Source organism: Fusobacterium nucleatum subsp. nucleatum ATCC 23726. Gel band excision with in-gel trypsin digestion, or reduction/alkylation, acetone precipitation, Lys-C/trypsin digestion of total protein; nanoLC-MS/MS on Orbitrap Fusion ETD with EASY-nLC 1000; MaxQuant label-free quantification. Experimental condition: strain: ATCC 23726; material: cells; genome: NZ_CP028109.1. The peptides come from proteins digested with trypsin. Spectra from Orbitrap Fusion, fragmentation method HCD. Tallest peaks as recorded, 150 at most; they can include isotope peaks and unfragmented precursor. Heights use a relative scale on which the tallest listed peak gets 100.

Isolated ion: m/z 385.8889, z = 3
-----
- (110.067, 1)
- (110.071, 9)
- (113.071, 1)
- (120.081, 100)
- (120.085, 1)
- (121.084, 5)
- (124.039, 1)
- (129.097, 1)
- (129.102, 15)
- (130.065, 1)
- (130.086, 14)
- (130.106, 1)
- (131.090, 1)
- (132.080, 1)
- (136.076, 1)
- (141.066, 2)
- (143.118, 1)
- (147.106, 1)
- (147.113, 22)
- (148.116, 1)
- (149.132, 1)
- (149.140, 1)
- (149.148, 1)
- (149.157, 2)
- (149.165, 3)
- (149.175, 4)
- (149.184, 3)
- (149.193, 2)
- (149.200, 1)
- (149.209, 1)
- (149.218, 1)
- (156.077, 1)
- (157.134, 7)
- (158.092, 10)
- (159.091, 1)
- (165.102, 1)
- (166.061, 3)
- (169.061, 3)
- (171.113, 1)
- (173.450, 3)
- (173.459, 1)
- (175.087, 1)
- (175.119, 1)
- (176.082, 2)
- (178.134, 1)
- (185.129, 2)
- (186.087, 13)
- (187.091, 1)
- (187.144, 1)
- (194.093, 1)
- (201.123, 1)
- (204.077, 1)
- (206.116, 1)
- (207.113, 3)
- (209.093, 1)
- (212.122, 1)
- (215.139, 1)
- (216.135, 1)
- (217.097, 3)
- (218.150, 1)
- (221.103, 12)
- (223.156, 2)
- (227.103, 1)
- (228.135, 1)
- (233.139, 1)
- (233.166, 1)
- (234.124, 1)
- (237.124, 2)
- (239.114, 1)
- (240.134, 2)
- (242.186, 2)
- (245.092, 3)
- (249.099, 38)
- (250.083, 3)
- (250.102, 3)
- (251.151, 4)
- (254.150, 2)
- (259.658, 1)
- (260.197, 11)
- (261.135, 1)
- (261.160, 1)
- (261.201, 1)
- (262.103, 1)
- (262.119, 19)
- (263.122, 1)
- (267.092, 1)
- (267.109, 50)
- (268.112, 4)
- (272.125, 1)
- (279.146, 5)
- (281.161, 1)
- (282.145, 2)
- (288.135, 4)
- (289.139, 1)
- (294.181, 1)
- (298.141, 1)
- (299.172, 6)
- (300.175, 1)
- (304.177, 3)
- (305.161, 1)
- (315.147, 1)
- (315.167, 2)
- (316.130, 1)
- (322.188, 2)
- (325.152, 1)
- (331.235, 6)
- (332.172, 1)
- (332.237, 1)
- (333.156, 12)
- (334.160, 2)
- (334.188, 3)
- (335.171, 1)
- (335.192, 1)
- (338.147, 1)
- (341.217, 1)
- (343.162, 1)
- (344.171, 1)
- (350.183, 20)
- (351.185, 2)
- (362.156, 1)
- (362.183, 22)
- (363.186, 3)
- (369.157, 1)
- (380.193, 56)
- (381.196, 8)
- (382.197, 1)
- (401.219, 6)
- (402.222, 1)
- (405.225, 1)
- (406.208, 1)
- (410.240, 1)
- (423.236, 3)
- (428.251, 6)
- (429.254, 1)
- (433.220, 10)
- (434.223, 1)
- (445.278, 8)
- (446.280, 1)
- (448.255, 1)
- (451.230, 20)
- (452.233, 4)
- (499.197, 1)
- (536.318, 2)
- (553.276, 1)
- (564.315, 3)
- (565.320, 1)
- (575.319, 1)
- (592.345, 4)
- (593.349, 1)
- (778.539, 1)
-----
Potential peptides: {"EHLAIFNAIK": "99%"}
Elemental formula: C54H86N14O14 | Calculated monoisotopic mass: 1154.6448 Da | Matched intensity: 77% | Source protein: FCD domain protein (HMPREF0397_1554, D5REB9) | Protein positions: 189-198 | Neutral mass: 1154.645 Da
Matched peaks: imm H 110.071; imm F 120.081; imm F isotope 121.084; y1-18 129.102; y1-17 130.086; y1-18 isotope 130.106; y1-17 isotope 131.090; y1 147.113; y1 isotope 148.116; internal-LA-28 157.134; internal-NA-28 158.092; internal-LA 185.129; internal-NA 186.087; internal-NA isotope 187.091; internal-HL-28 223.156; internal-IF-28 233.166; internal-FN-28 234.124; a2 239.114; y2-18 242.186; b2-18 249.099; b2-18 isotope 250.102; internal-HL 251.151; y2 260.197; internal-IF 261.160; y2 isotope 261.201; internal-FN 262.119; internal-FN isotope 263.122; b2 267.109; b2 isotope 268.112; internal-NAI 299.172; internal-NAI isotope 300.175; internal-HLA 322.188; y3 331.235; y3 isotope 332.237; internal-FNA 333.156; internal-FNA isotope 334.160; b3-18 362.183; b3-18 isotope 363.186; b3 380.193; b3 isotope 381.196; b3 2nd isotope 382.197; a4 423.236; y4-17 428.251; y4-17 isotope 429.254; b4-18 433.220; b4-18 isotope 434.223; y4 445.278; y4 isotope 446.280; b4 451.230; b4 isotope 452.233; a5 536.318; b5 564.315; b5 isotope 565.320; y5-17 575.319; y5 592.345; y5 isotope 593.349